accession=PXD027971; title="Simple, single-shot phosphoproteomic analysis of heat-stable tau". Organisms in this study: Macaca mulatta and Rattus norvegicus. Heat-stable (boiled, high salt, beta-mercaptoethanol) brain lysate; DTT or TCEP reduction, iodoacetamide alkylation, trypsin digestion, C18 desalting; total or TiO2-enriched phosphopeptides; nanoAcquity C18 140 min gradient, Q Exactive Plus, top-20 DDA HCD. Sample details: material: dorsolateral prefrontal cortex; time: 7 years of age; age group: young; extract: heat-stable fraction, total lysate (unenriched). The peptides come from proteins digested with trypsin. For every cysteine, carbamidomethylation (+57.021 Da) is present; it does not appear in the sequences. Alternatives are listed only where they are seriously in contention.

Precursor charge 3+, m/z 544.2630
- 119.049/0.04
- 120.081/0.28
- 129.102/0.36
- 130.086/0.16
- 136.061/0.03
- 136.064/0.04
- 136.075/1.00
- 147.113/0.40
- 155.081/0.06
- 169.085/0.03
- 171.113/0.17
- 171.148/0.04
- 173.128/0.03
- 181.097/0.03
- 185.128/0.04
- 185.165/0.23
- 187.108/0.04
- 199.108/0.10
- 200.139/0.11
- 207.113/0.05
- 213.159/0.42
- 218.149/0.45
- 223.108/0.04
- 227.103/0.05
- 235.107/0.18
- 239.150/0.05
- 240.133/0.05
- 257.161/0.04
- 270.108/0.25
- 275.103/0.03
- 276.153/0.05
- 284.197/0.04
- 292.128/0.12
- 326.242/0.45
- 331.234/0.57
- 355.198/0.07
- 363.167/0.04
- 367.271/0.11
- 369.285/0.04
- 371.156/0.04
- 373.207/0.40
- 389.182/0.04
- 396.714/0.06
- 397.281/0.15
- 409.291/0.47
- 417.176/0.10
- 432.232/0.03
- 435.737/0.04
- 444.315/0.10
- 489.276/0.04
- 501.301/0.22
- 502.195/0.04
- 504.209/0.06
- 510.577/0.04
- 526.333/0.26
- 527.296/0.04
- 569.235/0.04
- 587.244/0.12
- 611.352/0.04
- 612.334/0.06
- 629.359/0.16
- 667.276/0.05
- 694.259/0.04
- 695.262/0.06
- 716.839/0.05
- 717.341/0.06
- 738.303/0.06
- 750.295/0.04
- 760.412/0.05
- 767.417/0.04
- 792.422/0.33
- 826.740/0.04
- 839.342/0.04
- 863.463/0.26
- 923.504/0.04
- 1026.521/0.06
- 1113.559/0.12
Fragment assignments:
- y1, 147.113
- y2, 276.153
- y3, 373.207
- y3(2+), 187.108
- y4, 501.301
- y5, 629.359
- y6, 792.422
- y6(2+), 396.714
- y7, 863.463
- y7(2+), 432.232
- y8, 1026.521
- y9, 1113.559
- y12(2+), 716.839
- y13(3+), 510.577
- b2, 199.108
- b4, 371.156
- y1-H2O, 129.102
- y1-NH3, 130.086
- y3-H2O, 355.198
- y5-H2O, 611.352
- y5-NH3, 612.334
- b2-H2O, 181.097
- b6-H2O, 587.244
- a2, 171.113
- PG internal, 155.081
- FS-CO internal, 207.113
- PE internal, 227.103
- FS internal, 235.107
- QK internal, 257.161
- PGD internal, 270.108
- YQ internal, 292.128
- AYQ internal, 363.167
- PGDF internal, 417.176
- PGDFS internal, 504.209
- F immonium, 120.081
- Y immonium, 136.075
- y12(2+) 13C, 717.341
Match: TPGDFSYAYQKPEK
Conf.: almost certain
PTMs: none
Elemental formula: C75H107N17O24
Calculated monoisotopic mass: 1629.7675 Da
Mass error: -0.2 ppm
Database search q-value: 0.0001
Stretches of unproven order: G3-D4